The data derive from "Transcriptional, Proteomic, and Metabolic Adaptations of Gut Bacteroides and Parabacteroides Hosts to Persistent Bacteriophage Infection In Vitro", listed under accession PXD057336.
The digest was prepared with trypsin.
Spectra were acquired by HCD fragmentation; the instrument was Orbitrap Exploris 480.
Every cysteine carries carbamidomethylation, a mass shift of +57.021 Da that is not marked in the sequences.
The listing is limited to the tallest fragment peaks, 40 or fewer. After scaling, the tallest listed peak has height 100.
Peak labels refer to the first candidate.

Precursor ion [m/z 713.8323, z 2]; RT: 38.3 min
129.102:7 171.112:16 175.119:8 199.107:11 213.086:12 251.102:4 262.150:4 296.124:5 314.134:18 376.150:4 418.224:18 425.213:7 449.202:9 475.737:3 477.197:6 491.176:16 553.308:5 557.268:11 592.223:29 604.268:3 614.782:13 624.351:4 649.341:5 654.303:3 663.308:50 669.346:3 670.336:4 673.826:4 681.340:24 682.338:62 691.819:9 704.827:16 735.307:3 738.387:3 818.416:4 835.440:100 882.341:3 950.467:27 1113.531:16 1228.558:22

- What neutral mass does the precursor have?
  Neutral mass: 1425.650 Da; formula: (m/z − 1.00728) × 2.

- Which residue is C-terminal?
  Arginine, written R.

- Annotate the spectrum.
  y1 (175.119), y2 (262.150), y3 (425.213), y4 (553.308), y5 (624.351), y6 (738.387), y7 (835.440), y7(2+) (418.224), y8 (950.467), y8(2+) (475.737), y9 (1113.531), y9(2+) (557.268), y10 (1228.558), y10(2+) (614.782), y11(2+) (663.308), b2 (199.107), b3 (314.134), b4 (477.197), b5 (592.223), y7-NH3 (818.416), y11-H2O(2+) (654.303), b3-H2O (296.124), a2 (171.112), a4 (449.202), precursor-H2O(2+) (704.827), internal PD (213.086), internal YS (251.102), internal PDY (376.150), internal PDYD (491.176)

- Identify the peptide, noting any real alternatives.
  TPDYDPNAKYSR
Reliability: 0.99
Runners-up: none found

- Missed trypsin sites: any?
  Total missed: 1 (after K9).

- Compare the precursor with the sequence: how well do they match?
  We calculate m/z 713.8335, so the error is -1.7 ppm.

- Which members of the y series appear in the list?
  y1, y2, y3, y4, y5, y6, y7, y8, y9, y10 and y11.